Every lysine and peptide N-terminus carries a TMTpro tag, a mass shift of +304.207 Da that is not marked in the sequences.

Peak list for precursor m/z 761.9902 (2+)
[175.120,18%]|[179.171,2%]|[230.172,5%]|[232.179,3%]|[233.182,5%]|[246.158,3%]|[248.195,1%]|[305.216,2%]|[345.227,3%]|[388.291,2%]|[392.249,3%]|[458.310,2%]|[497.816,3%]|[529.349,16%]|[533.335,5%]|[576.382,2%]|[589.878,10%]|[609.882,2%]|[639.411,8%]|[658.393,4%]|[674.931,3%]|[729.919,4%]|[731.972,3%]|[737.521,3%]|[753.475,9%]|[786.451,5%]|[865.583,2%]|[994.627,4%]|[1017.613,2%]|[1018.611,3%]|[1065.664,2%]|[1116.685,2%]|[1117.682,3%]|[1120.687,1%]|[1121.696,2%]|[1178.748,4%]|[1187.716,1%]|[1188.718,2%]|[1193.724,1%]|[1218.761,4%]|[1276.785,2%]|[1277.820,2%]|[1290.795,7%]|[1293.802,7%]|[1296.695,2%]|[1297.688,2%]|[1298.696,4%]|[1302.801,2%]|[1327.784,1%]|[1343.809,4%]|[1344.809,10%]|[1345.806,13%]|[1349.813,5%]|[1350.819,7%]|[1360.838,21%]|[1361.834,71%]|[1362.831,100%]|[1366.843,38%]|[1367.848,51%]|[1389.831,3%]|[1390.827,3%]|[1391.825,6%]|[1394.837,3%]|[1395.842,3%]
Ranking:
- KQEALVAR [99%]
Elemental formula: C55[13C]14H121N15[15N]4O18
Theoretical neutral mass: 1521.9488 Da
Precursor mass error: +11.2 ppm
Explained intensity: 20%
Bond coverage: 7 of 7
Peak assignments:
| m/z | ion |
|---|---|
| 175.12 | y_1 |
| 246.16 | y_2 |
| 345.23 | y_3 |
| 458.31 | y_4 |
| 529.35 | y_5 |
| 658.39 | y_6 |
| 786.45 | y_7 |
| 737.52 | b_1 |
| 865.58 | b_2 |
| 994.63 | b_3 |
| 1065.66 | b_4 |
| 533.34 | b_4++ |
| 1178.75 | b_5 |
| 589.88 | b_5++ |
| 1277.82 | b_6 |
| 639.41 | b_6++ |
| 674.93 | b_7++ |
| 753.48 | precursor-NH3++ |
| 305.22 | intact tag |

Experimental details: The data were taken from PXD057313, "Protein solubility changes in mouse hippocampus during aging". Species of origin: Mus musculus. Protease for the digest: trypsin. Spectra from Orbitrap Exploris 480, fragmentation method HCD.